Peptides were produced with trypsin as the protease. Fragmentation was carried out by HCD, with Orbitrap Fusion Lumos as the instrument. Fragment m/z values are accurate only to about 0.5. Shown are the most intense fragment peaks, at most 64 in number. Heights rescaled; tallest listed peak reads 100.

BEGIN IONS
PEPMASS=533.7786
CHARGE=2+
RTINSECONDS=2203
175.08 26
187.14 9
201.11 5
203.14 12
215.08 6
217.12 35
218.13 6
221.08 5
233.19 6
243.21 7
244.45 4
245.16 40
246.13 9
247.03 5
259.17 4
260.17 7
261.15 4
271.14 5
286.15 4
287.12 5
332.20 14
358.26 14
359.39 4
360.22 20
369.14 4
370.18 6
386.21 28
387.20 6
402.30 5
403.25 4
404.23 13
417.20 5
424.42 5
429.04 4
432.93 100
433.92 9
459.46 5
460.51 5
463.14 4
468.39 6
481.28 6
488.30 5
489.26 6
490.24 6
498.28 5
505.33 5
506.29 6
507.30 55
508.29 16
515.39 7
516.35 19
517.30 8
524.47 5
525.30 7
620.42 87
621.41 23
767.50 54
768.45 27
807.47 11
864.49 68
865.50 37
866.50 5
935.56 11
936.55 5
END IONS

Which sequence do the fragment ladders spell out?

Precursor (2+) at m/z 533.7786: neutral mass 1065.543 Da.

y ladder, read from the C-terminal end, beginning with water plus a proton (19.018):
y ion 360.22: +341.20 = a gap, not read here
y ion 507.30: +147.08 = F
y ion 620.42: +113.12 = L/I
y ion 767.50: +147.08 = F
y ion 864.49: +96.99 = P
y ion 935.56: +71.07 = A
From the last y ion up to MH+: 130.99 = M

So far the sequence reads MAPFLF<341.20>, with masses in place of the unread parts. L stands for leucine or isoleucine, which have the same mass.

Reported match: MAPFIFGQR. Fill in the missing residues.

- GQR: calculated 341.181, observed 341.20
Whole peptide: calculated 1065.543 Da, measured 1065.543.

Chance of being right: 99%
Peak assignments: y3 (360.22), y4 (507.30), y5 (620.42), y6 (767.50), y7 (864.49), y7^2 (432.93), y8 (935.56), y8^2 (468.39), b2 (203.14), y2-NH3 (286.15), y4-H2O (489.26), a2 or y1 (175.08), y4 13C (508.29), y5 13C (621.41), y6 13C (768.45), y7 13C (865.50), y8 13C (936.55)